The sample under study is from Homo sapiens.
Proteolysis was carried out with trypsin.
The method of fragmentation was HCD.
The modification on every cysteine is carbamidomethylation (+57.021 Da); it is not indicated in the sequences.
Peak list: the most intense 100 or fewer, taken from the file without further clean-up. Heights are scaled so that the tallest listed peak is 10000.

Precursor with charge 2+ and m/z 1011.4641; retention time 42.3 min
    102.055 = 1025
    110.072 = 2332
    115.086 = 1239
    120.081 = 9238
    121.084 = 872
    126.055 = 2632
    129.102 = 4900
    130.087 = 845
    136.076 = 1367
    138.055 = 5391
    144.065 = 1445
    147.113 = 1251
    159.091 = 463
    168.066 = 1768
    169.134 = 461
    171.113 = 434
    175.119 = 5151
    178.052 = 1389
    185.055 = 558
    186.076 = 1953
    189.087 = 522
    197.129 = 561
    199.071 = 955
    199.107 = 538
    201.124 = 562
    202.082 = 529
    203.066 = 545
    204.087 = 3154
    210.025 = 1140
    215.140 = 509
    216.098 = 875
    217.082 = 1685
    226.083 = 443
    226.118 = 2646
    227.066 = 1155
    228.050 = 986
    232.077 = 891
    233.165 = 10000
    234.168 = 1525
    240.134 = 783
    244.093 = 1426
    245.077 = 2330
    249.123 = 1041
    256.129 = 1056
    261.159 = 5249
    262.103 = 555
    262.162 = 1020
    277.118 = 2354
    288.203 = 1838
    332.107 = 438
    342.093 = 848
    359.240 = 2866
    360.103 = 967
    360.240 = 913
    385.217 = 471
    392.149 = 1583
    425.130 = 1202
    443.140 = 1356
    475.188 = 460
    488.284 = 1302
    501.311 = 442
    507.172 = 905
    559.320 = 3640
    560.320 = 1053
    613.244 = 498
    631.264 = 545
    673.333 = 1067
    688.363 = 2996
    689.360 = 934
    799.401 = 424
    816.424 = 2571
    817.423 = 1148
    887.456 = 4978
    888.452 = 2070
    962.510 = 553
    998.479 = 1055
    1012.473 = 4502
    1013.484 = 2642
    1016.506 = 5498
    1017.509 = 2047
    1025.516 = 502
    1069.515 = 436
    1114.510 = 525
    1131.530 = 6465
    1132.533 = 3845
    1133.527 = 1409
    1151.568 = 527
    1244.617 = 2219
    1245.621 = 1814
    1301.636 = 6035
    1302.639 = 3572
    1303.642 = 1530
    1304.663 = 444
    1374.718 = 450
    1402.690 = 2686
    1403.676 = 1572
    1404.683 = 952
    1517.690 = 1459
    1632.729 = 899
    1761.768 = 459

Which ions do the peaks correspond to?
y1 +R 175.119
y2 +I 288.203
y3 +A 359.240
y4 +E 488.284
y5 +A 559.320
y6 +E 688.363
y7 +Q 816.424
y8 +A 887.456
y9 +E 1016.506
y10 +D 1131.530
y11 +L 1244.617
y12 +G 1301.636
y13 +T 1402.690
y14 +D 1517.690
y15 +N[Deamidated] 1632.729
y16 +E 1761.768
b2 +LF 261.159
y7-NH3 799.401
y9-H2O 998.479
y10-NH3 1114.510
a2 233.165
GL internal 171.113
DT-CO internal 189.087
DT-H2O internal 199.071
DT internal 217.082
EN[Deamidated]-H2O internal 227.066
EN[Deamidated] internal 245.077
FE-CO internal 249.123
FE internal 277.118
N[Deamidated]DT internal 332.107
EN[Deamidated]D-H2O internal 342.093
EN[Deamidated]D internal 360.103
FEN[Deamidated] internal 392.149
FEN[Deamidated]D internal 507.172
imm(E) 102.055
imm(F) 120.081
imm(F) isotope 121.084
a2 isotope 234.168
b2 isotope 262.162
y3 isotope 360.240
y5 isotope 560.320
y6 isotope 689.360
y7 isotope 817.423
y8 isotope 888.452
y9 isotope 1017.509
y10 isotope 1132.533
y10 2nd isotope 1133.527
y11 isotope 1245.621
y12 isotope 1302.639
y12 2nd isotope 1303.642

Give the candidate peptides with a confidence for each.
LFEN[Deamidated]DTGLDEAQEAEAIR (99%)